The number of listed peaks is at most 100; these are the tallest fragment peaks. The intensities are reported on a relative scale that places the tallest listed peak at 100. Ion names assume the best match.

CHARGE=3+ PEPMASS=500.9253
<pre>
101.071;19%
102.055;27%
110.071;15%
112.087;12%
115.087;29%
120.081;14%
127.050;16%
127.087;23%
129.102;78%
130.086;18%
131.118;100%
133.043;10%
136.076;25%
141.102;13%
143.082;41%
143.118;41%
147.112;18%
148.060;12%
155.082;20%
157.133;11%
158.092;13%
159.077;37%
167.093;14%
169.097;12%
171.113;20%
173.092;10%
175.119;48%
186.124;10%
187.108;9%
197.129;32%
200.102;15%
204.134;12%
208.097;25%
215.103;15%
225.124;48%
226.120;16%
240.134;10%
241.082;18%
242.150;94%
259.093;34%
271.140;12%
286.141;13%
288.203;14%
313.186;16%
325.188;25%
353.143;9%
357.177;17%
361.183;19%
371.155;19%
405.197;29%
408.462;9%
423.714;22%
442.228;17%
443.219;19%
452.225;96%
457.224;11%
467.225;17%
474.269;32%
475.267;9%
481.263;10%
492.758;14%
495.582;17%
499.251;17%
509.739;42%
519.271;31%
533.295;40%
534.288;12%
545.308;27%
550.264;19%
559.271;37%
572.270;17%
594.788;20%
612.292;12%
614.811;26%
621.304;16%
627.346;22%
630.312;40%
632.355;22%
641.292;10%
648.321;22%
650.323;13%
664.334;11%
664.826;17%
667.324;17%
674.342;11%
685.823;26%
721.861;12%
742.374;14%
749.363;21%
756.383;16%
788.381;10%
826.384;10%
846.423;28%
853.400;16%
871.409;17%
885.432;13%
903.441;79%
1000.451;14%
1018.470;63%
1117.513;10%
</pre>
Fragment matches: 148.060 = y1 +E, 405.197 = y3 +KE, 533.295 = y4 +K, 648.321 = y5 +D, 749.363 = y6 +T, 846.423 = y7 +P, 423.714 = y7²⁺, 903.441 = y8 +G, 452.225 = y8²⁺, 1018.470 = y9 +D, 509.739 = y9²⁺, 559.271 = y10²⁺ +V, 594.788 = y11²⁺ +A, 630.312 = y12²⁺ +A, 242.150 = b2 +LQ, 313.186 = b3 +A, 259.093 = y2-H2O, 885.432 = y8-H2O, 443.219 = y8-H2O²⁺, 1000.451 = y9-H2O, 550.264 = y10-H2O²⁺, 621.304 = y12-H2O²⁺, 685.823 = y13-NH3²⁺, 225.124 = b2-NH3, 271.140 = int. QAA, 286.141 = int. AVD, 357.177 = int. AAVD, 371.155 = int. DGPT, 442.228 = int. PTDK, 101.071 = imm Q, 102.055 = imm E
Peptide matches:
#1 LQAAVDGPTDKKEE | very high, 99%
Theoretical neutral mass: 1499.7468 Da
Precursor error: +4.9 ppm
Share of listed intensity explained: 42%
Cleavages seen: 11 of 13
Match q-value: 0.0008
Measured neutral mass: 1499.754 Da

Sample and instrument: The specimen is from Equus caballus. Conditions of this sample: material: embryo (conceptus). The peptides result from digestion with trypsin. Instrument: Q Exactive HF, HCD.